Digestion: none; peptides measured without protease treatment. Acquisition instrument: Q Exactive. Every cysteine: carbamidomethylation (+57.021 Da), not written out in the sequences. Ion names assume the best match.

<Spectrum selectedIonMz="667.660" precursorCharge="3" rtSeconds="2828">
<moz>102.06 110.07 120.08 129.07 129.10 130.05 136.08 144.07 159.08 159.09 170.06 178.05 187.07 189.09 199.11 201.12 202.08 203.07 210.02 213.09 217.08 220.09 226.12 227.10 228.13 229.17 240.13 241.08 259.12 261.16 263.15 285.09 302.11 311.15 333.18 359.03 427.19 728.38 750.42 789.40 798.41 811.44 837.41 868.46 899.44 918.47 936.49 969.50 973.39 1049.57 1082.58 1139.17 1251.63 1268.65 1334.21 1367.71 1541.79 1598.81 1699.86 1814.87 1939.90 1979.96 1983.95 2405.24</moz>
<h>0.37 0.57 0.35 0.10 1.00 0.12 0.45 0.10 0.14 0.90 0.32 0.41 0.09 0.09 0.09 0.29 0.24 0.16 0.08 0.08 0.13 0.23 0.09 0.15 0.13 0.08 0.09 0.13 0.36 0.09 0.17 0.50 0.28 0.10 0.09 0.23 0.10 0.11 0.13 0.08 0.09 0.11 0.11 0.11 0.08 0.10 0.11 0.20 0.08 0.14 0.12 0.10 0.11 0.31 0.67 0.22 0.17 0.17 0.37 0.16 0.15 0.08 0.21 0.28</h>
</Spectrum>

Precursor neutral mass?
Applying (m/z − 1.00728) × 3 yields 1999.958 Da.

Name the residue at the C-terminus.
S, serine.

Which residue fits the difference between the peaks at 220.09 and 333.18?
Spacing 113.09 -> leucine or isoleucine (L/I), residue mass 113.08.

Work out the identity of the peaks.
m/z 220.09: y2
m/z 333.18: y3
m/z 811.44: y7
m/z 868.46: y8
m/z 969.50: y9
m/z 1082.58: y10
m/z 1268.65: y12
m/z 1367.71: y13
m/z 1541.79: y15
m/z 1598.81: y16
m/z 1699.86: y17
m/z 1814.87: y18
m/z 302.11: b2
m/z 202.08: y2-H2O
m/z 203.07: y2-NH3
m/z 1251.63: y12-NH3
m/z 899.44: y18-NH3++
m/z 102.06: imm(E)
m/z 110.07: imm(H)
m/z 159.09: imm(W)

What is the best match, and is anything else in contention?
WDTGSSVGEITGHNKVINS - confident, 99%